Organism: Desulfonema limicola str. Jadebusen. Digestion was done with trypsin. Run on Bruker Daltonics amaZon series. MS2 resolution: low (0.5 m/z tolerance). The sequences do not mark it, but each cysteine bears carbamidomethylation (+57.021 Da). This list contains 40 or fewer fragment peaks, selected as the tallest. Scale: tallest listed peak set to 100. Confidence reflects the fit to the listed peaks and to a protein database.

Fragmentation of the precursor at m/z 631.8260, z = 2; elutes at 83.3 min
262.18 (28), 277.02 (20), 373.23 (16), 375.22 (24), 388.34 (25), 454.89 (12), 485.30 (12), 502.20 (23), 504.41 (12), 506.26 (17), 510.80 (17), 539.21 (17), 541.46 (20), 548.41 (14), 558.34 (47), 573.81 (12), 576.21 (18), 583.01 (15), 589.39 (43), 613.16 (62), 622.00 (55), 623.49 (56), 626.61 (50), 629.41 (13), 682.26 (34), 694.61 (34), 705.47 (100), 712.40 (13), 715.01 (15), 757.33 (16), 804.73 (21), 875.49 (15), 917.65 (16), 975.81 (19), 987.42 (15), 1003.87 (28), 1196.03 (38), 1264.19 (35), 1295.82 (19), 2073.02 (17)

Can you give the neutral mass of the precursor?
1261.637 Da, obtained as 2 × (m/z − 1.00728).

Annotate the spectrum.
262.18 = y(2) +SR; 375.22 = y(3) +L; 506.26 = y(4) +M; 705.47 = y(6) +AQ; 804.73 = y(7) +V; 875.49 = y(8) +A; 1003.87 = y(9) +Q; 502.20 = y(9)(2+); 388.34 = b(3) +VCQ; 558.34 = b(5) +AV; 629.41 = b(6) +A; 757.33 = b(7) +Q; 541.46 = b(5)-17

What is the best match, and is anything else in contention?
#1 VCQAVAQMLSR 99%

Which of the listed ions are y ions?
y2, y3, y4, y6, y7, y8 and y9.

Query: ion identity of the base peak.
m/z 705.47: y(6), the last 6 residues (AQMLSR), charge 1+.

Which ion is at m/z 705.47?
m/z 705.47, ion y(6), the last 6 residues (AQMLSR), charge 1+.